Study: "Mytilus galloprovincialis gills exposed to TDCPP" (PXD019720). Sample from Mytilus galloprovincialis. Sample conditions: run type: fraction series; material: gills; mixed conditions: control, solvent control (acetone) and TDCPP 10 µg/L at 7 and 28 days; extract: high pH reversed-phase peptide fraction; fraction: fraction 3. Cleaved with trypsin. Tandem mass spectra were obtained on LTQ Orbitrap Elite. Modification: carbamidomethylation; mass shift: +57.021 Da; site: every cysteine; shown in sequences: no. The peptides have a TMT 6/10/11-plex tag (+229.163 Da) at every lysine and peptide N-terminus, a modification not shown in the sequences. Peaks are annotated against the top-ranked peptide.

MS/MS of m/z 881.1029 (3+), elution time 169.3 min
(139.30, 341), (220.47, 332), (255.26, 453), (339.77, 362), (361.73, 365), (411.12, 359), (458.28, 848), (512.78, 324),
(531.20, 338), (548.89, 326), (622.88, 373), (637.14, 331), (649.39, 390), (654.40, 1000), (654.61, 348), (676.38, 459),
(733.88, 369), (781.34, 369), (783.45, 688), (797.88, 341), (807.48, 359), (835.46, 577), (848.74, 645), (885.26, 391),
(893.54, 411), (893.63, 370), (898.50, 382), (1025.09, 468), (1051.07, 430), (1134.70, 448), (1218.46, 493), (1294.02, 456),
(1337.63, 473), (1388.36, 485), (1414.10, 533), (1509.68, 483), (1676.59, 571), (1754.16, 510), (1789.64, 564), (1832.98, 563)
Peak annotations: 649.39 y3 +ICK; 835.46 y5 +AD; 458.28 b2 +DL; 654.40 b4 +PV; 783.45 b5 +E
Best match: DLPVENTTDCLSTMADICK, fairly confident
PTMs: only the fixed ones | Elemental formula: C104[13C]8H187N25[15N]2O39S3 | Calculated mass: 2640.2851 Da | Precursor error: +0.7 ppm | Share of listed intensity explained: 19% | Bond coverage: 5 of 18 | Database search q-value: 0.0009 | Protein: CYRIA/CYRIB Rac1 binding domain-containing protein (MGAL_10B050588, A0A8B6FTK4) | Residues: 215-233 | Observed mass: 2640.287 Da | Order taken from the database: D1-L2, P3-V4, N6-M14, A15-D16, I17-K19